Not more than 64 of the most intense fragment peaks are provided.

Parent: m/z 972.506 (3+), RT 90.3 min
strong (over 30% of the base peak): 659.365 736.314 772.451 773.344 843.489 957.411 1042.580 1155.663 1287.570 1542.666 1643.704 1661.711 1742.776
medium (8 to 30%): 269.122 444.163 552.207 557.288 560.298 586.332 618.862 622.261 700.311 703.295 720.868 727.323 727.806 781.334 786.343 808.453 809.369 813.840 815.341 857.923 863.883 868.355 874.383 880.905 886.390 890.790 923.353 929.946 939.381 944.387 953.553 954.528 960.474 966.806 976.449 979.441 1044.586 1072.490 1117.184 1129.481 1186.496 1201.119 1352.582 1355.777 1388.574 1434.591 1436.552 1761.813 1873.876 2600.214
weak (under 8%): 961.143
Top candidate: EVASQANDAAGDGTTTATVLAQAIVNEGLK (high)
Chemical formula: C121H203N35O48; Theoretical neutral mass: 2914.4520 Da; Neutral mass: 2914.496 Da; Order not fixed by the main ion series: E1-Q5, A6-N7, G11-D12, T16-A17, A21-Q22, N26-K30
Peak labels: b19-H2O 1742.78 | y11 1155.66 | b18-H2O 1643.70 | b17-H2O 1542.67 | y8 843.49 | y10 1042.58 | y7 772.45 | b18 1661.71 | b10 957.41 | b14 1287.57 | y6 659.37 | y5 560.30 | b9 886.39 | y9-NH3 954.53 | y13 1355.78 | b15 1388.57 | b9-H2O 868.36 | b12 1129.48 | parent-NH3 3+ 966.81 | b20 1873.88 | b7 700.31 | b13 1186.50 | y25 2+ 1201.12 | b8 815.34 | y12-H2O 2+ 618.86 | y9-H2O 953.55

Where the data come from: For digestion, trypsin was used. Mass spectrometer: timsTOF Pro.